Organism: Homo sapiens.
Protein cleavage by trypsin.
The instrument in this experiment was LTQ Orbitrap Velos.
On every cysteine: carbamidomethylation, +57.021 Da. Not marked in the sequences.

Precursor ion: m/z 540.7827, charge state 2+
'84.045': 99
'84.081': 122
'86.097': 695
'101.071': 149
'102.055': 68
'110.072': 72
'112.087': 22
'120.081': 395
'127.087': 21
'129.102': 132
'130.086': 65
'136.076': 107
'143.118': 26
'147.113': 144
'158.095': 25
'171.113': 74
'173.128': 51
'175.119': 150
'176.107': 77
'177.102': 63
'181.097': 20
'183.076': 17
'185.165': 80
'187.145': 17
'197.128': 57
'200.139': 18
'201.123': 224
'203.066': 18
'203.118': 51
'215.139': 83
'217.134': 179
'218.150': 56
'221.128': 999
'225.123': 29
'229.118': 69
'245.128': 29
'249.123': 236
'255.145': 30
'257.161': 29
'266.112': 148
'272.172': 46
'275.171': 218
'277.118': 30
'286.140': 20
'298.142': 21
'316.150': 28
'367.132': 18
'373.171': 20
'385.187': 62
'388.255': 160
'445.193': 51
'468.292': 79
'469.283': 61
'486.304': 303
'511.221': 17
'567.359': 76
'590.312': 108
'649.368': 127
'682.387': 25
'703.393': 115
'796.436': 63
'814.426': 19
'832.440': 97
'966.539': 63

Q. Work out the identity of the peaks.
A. imm. E-H2O 84.045, imm. K-NH3 84.081, imm. L/I 86.097, imm. E 102.055, imm. F 120.081, y1-H2O 129.102, y1-NH3 130.086, internal IG-CO 143.118, y1 147.113, internal IG 171.113, y2-H2O 200.139, y2-NH3 201.123, internal SD 203.066, y2 218.150, a2 221.128, internal DI 229.118, b2 249.123, y3-H2O 257.161, y3 275.171, internal FE 277.118, internal DIG 286.140, internal ISD-H2O 298.142, internal ISD 316.150, internal SDIG 373.171, y4 388.255, internal EISD 445.193, y6 590.312, y7 703.393, y8-H2O 814.426, y8 832.440

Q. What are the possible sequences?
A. TFEISDIGAK
Certainty: 99%
Next best: -

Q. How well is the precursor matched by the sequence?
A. The computed m/z is 540.7822; the error is therefore +0.9 ppm.